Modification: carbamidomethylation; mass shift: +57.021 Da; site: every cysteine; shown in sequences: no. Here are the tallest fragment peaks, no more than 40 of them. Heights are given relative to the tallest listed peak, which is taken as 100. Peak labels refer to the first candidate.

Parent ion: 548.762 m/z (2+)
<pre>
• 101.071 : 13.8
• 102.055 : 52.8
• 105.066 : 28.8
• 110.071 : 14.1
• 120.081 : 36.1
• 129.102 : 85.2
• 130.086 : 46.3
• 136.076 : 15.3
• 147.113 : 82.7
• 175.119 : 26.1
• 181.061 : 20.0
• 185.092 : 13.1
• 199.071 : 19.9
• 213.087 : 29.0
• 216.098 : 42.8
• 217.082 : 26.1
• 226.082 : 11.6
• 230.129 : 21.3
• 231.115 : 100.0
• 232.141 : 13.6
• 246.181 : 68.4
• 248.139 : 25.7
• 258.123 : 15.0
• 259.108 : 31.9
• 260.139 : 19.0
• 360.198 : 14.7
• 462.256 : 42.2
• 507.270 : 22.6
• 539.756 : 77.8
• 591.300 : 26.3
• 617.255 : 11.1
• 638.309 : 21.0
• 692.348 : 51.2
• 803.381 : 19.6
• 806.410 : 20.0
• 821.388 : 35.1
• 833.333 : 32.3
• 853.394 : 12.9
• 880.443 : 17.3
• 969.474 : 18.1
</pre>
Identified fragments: {"y1-H2O": 129.102, "y1": 147.113, "p-H2O^2": 539.756, "y2": 246.181, "immonium E": 102.055, "y6": 692.348, "y1-NH3": 130.086, "y4": 462.256, "immonium F": 120.081, "y7": 821.388, "b7-H2O": 833.333, "b2-NH3": 259.108, "y5": 591.300, "internal ES": 217.082, "a2": 248.139, "internal ES-H2O": 199.071, "y7-H2O": 803.381, "b2-H2O": 258.123, "a1": 101.071, "b5-H2O": 617.255}
Peptide call: QFETESEVK
Posterior probability: 0.99
Modified residues: none
Theoretical neutral mass: 1095.5084 Da
Matched intensity: 62%
Cleavages seen: 6 of 8
Protein match: Unconventional myosin-Vc (MYO5C, Q9NQX4)
Residues: 1295-1303
Measured neutral mass: 1095.509 Da

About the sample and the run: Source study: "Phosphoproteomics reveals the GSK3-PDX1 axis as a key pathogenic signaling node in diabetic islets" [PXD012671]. Species listed for the study: Homo sapiens and Mus musculus. Recorded for this sample: material: pancreatic islets. Proteins were proteolysed with trypsin. The peptide ions were fragmented by HCD; the mass spectrometer was Q Exactive.